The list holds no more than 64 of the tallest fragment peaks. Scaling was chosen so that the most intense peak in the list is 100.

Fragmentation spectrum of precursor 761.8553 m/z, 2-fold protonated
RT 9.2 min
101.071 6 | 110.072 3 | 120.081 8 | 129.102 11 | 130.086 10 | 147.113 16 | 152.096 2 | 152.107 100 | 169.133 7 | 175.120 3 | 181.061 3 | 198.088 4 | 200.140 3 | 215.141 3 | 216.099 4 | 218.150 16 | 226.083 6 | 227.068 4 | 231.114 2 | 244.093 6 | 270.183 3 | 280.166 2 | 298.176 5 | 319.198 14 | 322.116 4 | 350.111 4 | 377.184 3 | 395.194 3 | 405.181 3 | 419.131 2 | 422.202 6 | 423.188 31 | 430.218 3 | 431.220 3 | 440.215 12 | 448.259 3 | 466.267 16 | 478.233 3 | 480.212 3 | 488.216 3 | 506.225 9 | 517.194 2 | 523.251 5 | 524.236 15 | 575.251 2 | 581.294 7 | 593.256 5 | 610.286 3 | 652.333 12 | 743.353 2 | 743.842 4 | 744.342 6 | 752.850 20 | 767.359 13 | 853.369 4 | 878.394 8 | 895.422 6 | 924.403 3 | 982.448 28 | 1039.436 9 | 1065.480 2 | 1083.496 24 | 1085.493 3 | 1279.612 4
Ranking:
1) QDK[+68.0262]TSQDADFTAK	99%
PTMs: crotonylation on K3 | Formula: C64H99N17O26 | Calculated monoisotopic mass: 1521.6947 Da | Error: +0.9 ppm | Explained intensity: 64% | Cleavages seen: 11 of 12 | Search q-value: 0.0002 | Source protein: Sec-independent protein translocase protein TatA (tatA, P69430) | Protein positions: 50-62 | Organism: Escherichia coli | Precursor neutral mass: 1521.696 Da | Residues whose order the peaks leave open: Q1-D2
Ions assigned: {"a1": 101.07, "imm(F)": 120.08, "y1-18": 129.10, "y1-17": 130.09, "y1": 147.11, "y2-18": 200.14, "a2": 216.10, "y2": 218.15, "b2-18": 226.08, "b2-17": 227.07, "b2": 244.09, "internal K[+68.0262]T-28": 270.18, "internal K[+68.0262]T-18": 280.17, "internal K[+68.0262]T": 298.18, "y3": 319.20, "b3-18": 422.20, "b3-17": 423.19, "b3": 440.22, "y4-18": 448.26, "y4": 466.27, "b4-18": 523.25, "b4-17": 524.24, "y5": 581.29, "b5-18": 610.29, "y6": 652.33, "precursor-18(2+)": 752.85, "y7": 767.36, "b7-18": 853.37, "y8-17": 878.39, "y8": 895.42, "b8-18": 924.40, "y9": 982.45, "b9-18": 1039.44, "y10-18": 1065.48, "y10": 1083.50, "y11": 1279.61}

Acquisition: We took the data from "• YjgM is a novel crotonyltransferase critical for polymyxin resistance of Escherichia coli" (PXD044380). Source species: Escherichia coli. Enzymatic digestion was performed using trypsin. Spectra from Q Exactive, fragmentation method HCD.